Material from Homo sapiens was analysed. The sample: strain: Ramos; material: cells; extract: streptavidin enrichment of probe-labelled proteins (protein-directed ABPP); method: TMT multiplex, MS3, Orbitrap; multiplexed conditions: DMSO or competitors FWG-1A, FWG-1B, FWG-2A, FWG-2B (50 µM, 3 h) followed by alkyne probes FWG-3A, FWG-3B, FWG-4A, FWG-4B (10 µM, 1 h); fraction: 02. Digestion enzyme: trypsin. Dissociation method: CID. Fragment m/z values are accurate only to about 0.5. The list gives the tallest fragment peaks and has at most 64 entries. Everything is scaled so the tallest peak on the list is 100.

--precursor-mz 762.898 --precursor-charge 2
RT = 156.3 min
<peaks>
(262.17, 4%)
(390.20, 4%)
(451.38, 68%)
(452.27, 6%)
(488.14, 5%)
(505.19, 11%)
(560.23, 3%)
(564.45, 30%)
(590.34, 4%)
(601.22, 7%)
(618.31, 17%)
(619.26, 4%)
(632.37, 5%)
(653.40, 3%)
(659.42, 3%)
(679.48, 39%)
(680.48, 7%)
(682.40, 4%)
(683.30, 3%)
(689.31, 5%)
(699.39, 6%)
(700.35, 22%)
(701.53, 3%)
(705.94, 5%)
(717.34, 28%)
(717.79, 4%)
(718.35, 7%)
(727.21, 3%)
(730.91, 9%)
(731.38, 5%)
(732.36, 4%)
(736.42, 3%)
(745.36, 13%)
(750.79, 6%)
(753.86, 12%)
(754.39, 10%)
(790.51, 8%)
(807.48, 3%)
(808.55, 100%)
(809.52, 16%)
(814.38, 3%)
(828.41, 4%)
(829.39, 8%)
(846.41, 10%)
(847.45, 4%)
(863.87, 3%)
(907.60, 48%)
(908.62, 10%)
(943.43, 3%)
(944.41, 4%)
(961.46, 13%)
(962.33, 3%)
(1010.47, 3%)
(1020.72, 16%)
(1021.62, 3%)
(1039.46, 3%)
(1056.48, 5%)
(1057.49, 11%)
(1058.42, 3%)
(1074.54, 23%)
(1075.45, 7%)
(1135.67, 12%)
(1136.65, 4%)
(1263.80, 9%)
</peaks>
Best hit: NM(ox)QDLVEDLK(tmtpro) (confidence 0.99)
Calculated monoisotopic mass: 1523.7826 Da; Intensity explained: 86%; Bonds covered: 9 of 9; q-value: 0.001; Precursor neutral mass: 1523.781 Da; Stretches of unproven order: none
Peak assignments:
<peaks>
(262.17, 4%) (b2)
(390.20, 4%) (b3)
(451.38, 68%) (y1)
(452.27, 6%) (y1 M+1)
(488.14, 5%) (b4-NH3)
(505.19, 11%) (b4)
(560.23, 3%) (?)
(564.45, 30%) (y2)
(590.34, 4%) (a5)
(601.22, 7%) (b5-NH3)
(618.31, 17%) (b5)
(619.26, 4%) (b5 M+1)
(632.37, 5%) (y8^2)
(653.40, 3%) (?)
(659.42, 3%) (?)
(679.48, 39%) (y3)
(680.48, 7%) (y3 M+1)
(682.40, 4%) (?)
(683.30, 3%) (?)
(689.31, 5%) (?)
(699.39, 6%) (b6-H2O)
(700.35, 22%) (b6-NH3)
(701.53, 3%) (b6-NH3 M+1)
(705.94, 5%) (y9^2)
(717.34, 28%) (b6)
(717.79, 4%) (?)
(718.35, 7%) (?)
(727.21, 3%) (?)
(730.91, 9%) (?)
(731.38, 5%) (?)
(732.36, 4%) (?)
(736.42, 3%) (?)
(745.36, 13%) (?)
(750.79, 6%) (?)
(753.86, 12%) (precursor-H2O^2)
(754.39, 10%) (?)
(790.51, 8%) (y4-H2O)
(807.48, 3%) (?)
(808.55, 100%) (y4)
(809.52, 16%) (y4 M+1)
(814.38, 3%) (?)
(828.41, 4%) (b7-H2O)
(829.39, 8%) (b7-NH3)
(846.41, 10%) (b7)
(847.45, 4%) (b7 M+1)
(863.87, 3%) (?)
(907.60, 48%) (y5)
(908.62, 10%) (y5 M+1)
(943.43, 3%) (b8-H2O)
(944.41, 4%) (b8-NH3)
(961.46, 13%) (b8)
(962.33, 3%) (b8 M+1)
(1010.47, 3%) (?)
(1020.72, 16%) (y6)
(1021.62, 3%) (y6 M+1)
(1039.46, 3%) (?)
(1056.48, 5%) (b9-H2O)
(1057.49, 11%) (b9-NH3)
(1058.42, 3%) (b9-NH3 M+1)
(1074.54, 23%) (b9)
(1075.45, 7%) (b9 M+1)
(1135.67, 12%) (y7)
(1136.65, 4%) (y7 M+1)
(1263.80, 9%) (y8)
</peaks>